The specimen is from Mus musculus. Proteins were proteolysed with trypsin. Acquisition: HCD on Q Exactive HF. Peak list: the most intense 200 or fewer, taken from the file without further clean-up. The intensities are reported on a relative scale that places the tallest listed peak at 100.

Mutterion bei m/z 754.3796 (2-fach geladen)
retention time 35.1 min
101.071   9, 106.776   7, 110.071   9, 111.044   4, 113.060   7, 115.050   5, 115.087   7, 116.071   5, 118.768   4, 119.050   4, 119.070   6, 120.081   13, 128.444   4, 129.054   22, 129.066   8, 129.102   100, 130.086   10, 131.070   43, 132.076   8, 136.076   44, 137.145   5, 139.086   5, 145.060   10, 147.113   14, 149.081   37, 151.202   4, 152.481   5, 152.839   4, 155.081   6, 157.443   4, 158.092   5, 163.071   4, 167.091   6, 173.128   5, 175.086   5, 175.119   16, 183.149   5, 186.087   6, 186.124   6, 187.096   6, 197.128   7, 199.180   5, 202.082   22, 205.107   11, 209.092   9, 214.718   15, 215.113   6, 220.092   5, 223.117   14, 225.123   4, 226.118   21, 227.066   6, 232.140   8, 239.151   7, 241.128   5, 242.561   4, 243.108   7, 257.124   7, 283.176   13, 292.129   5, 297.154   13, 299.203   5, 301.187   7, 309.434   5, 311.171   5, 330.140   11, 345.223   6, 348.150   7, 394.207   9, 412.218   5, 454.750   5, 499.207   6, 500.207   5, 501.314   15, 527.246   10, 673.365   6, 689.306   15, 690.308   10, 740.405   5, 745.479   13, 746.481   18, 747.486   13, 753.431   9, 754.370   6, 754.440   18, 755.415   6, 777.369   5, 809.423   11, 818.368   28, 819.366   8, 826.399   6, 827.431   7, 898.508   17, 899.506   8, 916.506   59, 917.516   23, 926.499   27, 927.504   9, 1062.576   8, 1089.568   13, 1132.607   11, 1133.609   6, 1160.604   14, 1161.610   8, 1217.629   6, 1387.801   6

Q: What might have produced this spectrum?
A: VRPASSAASVYAGAGGS (99%)

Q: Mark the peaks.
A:
- immonium Y, 136.076
- y2-H2O, 145.060
- y2, 163.071
- y3-H2O, 202.082
- y3, 220.092
- b2-NH3, 239.151
- y5-H2O, 330.140
- y5, 348.150
- b10-H2O^2+, 454.750
- b8, 740.405
- precursor^2+, 754.370
- b9-H2O, 809.423
- b9, 827.431
- a10, 898.508
- a10 isotope, 899.506
- b10, 926.499
- b10 isotope, 927.504
- b11, 1089.568
- a12, 1132.607
- a12 isotope, 1133.609
- b12, 1160.604
- b12 isotope, 1161.610
- b13, 1217.629

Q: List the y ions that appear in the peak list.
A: y2, y3 and y5.